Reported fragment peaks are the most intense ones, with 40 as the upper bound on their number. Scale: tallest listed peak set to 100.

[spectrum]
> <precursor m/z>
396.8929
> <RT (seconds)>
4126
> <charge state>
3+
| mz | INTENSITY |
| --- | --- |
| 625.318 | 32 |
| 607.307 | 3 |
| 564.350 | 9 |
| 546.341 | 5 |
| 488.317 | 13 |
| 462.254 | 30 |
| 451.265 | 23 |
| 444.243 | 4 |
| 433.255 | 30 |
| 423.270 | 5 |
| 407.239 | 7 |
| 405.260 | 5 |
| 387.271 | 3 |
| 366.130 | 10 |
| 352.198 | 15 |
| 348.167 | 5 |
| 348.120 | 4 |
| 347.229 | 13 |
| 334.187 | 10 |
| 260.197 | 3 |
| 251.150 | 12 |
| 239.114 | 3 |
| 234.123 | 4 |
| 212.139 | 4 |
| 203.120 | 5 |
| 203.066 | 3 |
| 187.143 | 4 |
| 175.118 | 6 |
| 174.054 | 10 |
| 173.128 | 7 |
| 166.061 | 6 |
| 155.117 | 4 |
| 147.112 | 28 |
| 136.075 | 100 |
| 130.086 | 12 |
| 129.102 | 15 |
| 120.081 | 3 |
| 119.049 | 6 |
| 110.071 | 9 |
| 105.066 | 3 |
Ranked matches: {"IHTVIYDSLK": "99%"}
Modified residues: none; Formula: C55H89N13O16; Monoisotopic mass: 1187.6550 Da; Precursor mass error: +1.6 ppm; Matched intensity: 80%; Cleavages seen: 8 of 9; From protein: DNA polymerase (2, P03680)
Annotated peaks:
m/z 136.075: immonium Y
m/z 625.318: y5
m/z 433.255: b4-H2O
m/z 462.254: y4
m/z 147.112: y1
m/z 451.265: b4
m/z 129.102: y1-H2O
m/z 352.198: b3
m/z 347.229: y3
m/z 251.150: b2
m/z 130.086: y1-NH3
m/z 366.130: int. YDS
m/z 334.187: b3-H2O
m/z 110.071: immonium H
m/z 564.350: b5
m/z 423.270: a4
m/z 546.341: b5-H2O
m/z 444.243: y4-H2O
m/z 348.120: int. YDS-H2O
m/z 607.307: y5-H2O
m/z 260.197: y2
m/z 203.066: int. DS
m/z 239.114: int. HT

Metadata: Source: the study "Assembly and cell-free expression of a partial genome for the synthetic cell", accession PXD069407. PURE reactions (37 °C, 16 h) digested overnight with trypsin in ammonium bicarbonate; nano-LC C18 (50 cm, 105 min gradient) on Q Exactive Plus, data-dependent top-10 HCD. Recorded for this sample: material: cell-free expression reaction (PURE system); time: 16 h at 37 °C; extract: tryptic digest. Peptides were generated by digestion with trypsin.